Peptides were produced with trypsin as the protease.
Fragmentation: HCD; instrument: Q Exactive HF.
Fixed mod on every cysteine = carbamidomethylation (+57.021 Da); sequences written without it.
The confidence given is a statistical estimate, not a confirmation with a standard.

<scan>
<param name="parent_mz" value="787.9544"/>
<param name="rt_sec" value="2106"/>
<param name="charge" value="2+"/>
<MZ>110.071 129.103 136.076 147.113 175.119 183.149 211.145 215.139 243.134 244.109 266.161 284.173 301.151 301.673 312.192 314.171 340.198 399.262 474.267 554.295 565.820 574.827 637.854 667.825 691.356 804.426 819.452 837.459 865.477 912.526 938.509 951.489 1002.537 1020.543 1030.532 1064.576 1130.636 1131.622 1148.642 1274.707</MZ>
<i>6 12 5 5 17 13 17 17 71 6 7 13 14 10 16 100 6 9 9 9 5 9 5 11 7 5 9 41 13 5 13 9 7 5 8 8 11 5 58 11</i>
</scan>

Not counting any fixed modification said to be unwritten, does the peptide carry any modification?
None.

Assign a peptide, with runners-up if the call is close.
LEALPLTPGGKVDHK
P(correct): 0.99

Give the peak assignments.
147.113 [y1] | 284.173 [y2] | 837.459 [y8] | 938.509 [y9] | 1148.642 [y11] | 574.827 [y11^2+] | 243.134 [b2] | 314.171 [b3] | 129.103 [y1-H2O] | 266.161 [y2-H2O] | 819.452 [y8-H2O] | 1130.636 [y11-H2O] | 1131.622 [y11-NH3] | 565.820 [y11-H2O^2+] | 1274.707 [b13-NH3] | 637.854 [b13-NH3^2+] | 215.139 [a2] | 183.149 [internal-LP-CO] | 211.145 [internal-LP] | 312.192 [internal-PLT] | 340.198 [internal-PGGK] | 554.295 [internal-PGGKVD] | 110.071 [imm. H]
Probably co-isolated: KGDPILFSKDEGIR (2+, m/z 787.93): 175.119 [y1] | 301.151 [b3] | 474.267 [y4] | 804.426 [y7] | 951.489 [y8] | 1064.576 [y9]